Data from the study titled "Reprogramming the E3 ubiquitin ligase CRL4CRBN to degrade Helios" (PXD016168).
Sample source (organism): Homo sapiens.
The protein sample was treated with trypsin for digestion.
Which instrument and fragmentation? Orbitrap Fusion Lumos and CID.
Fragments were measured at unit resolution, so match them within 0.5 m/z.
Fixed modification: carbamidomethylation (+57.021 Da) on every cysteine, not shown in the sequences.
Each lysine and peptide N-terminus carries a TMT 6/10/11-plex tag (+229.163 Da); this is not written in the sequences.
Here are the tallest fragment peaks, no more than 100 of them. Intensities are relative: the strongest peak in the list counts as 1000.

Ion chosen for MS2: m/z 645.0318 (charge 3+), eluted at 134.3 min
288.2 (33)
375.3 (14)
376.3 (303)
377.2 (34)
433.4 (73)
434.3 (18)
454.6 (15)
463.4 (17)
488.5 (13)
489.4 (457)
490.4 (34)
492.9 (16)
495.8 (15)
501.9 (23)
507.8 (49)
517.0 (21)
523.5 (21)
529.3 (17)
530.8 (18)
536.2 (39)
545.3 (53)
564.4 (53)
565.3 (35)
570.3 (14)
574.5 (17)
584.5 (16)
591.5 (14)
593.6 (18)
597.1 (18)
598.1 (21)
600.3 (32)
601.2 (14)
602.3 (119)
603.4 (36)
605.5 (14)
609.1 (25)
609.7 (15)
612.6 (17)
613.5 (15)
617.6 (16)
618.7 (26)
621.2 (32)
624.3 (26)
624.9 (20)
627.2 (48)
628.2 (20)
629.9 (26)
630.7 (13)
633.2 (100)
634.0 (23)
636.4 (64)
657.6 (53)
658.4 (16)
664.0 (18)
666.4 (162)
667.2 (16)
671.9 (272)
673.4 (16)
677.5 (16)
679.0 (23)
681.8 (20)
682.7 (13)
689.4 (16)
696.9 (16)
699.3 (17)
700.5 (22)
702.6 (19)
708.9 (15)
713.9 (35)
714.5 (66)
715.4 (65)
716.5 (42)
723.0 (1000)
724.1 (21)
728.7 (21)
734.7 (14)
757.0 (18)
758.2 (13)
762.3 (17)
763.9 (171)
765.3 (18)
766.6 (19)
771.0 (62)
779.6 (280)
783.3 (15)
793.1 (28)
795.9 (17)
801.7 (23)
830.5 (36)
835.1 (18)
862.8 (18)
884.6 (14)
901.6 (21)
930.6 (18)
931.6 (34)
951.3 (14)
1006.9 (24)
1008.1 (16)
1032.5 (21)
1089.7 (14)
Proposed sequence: AVEWDTTGQNLIK - secure, 99%
PTMs: only the fixed ones | Elemental formula: C81[13C]8H143N19[15N]2O26 | Mass error: +0.7 ppm | Backbone bonds with an ion: 7 of 12 | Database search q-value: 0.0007 | Source protein: TBC1 domain family member 31 (TBC1D31, Q96DN5) | Order taken from the database: A1-D5, Q9-N10
Fragment matches:
| m/z | ion |
|---|---|
| 376.3 | y1 |
| 377.2 | y1 13C |
| 489.4 | y2 |
| 490.4 | y2 13C |
| 501.9 | y7++ |
| 545.3 | b8++ |
| 666.4 | b10++ |
| 723.0 | b11++ |
| 779.6 | b12++ |
| 830.5 | b5 |
| 901.6 | y6 |
| 931.6 | b6 |
| 1032.5 | b7 |